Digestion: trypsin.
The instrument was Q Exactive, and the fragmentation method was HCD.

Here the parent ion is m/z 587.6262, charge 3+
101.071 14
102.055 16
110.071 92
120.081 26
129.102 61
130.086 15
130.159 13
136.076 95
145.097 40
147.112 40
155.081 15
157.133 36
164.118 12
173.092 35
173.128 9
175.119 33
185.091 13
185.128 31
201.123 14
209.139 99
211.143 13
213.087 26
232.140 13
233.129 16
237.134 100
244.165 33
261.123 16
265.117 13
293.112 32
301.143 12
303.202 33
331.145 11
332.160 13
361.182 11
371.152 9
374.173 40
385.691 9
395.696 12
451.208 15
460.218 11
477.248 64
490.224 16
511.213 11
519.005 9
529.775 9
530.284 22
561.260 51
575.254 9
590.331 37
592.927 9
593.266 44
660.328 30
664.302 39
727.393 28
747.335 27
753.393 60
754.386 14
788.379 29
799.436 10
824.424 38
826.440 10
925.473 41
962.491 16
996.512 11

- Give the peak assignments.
  147.112: y1+, 303.202: y3+, 477.248: y4+, 590.331: y5+, 753.393: y6+, 824.424: y7+, 925.473: y8+, 996.512: y9+, 237.134: b2+, 593.266: b6+, 664.302: b7+, 129.102: y1-H2O+, 130.086: y1-NH3+, 460.218: y4-NH3+, 575.254: b6-H2O+, 747.335: b8-H2O+, 374.173: b8-H2O++, 209.139: a2+, 145.097: internal-AT-CO, 155.081: internal-AT-H2O, 173.092: internal-AT, 185.091: internal-PD-CO, 213.087: internal-PD, 110.071: H immonium, 136.076: Y immonium

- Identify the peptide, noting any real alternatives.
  {"HVPDSGATATAYLC[Propionamide]GVK": "90%"}

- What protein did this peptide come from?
  Alkaline phosphatase, placental type (ALPP, P05187), residues 110 to 126 (shared; other genes: 1).

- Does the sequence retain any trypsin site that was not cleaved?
  No site was missed.

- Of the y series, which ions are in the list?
  y1, y3, y4, y5, y6, y7, y8 and y9.

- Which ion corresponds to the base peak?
  The signal at m/z 237.134 is annotated b2+: the first 2 residues (HV), charge 1+.